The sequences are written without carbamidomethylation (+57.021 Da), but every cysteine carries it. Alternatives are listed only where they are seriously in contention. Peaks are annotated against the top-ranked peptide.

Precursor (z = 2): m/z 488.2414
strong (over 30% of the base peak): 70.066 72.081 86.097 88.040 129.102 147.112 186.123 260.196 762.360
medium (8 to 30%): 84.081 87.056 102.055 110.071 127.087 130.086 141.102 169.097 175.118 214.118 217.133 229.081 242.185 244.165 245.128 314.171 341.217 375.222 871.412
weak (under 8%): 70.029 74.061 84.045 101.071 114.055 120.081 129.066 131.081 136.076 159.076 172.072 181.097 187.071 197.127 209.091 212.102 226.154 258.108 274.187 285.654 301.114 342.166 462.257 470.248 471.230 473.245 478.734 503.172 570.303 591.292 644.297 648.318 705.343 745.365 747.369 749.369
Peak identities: 147.112 [y1+] | 260.196 [y2+] | 375.222 [y3+] | 462.257 [y4+] | 591.292 [y5+] | 705.343 [y6+] | 762.360 [y7+] | 214.118 [b2+] | 129.102 [y1-H2O+] | 130.086 [y1-NH3+] | 242.185 [y2-H2O+] | 87.056 [a1+] | 186.123 [a2+] | 172.072 [internal GN] | 301.114 [internal GNE] | 72.081 [imm(V)] | 84.045 [imm(E-H2O)] | 84.081 [imm(K-NH3)] | 86.097 [imm(L/I)] | 88.040 [imm(D)] | 102.055 [imm(E)]
Proposed peptide: NVGNESDIK (very high, 99%)
Calculated monoisotopic mass: 974.4669 Da
Mass error: +1.4 ppm
Bonds covered: 7 of 8
Source protein: 2-5A-dependent ribonuclease (Rnasel, Q05921)
Location: 596-604
Protein's organism: Mus musculus
Precursor neutral mass: 974.468 Da

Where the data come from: Species of origin: Mus musculus. The sample: strain: Pkd1 flox/flox; Pax8rtTA; TetOCre; material: primary kidney cell culture; extract: anti-Anks3 immunoprecipitate, 75 kDa gel band. The protease used was trypsin. MS/MS acquired on Q Exactive Plus.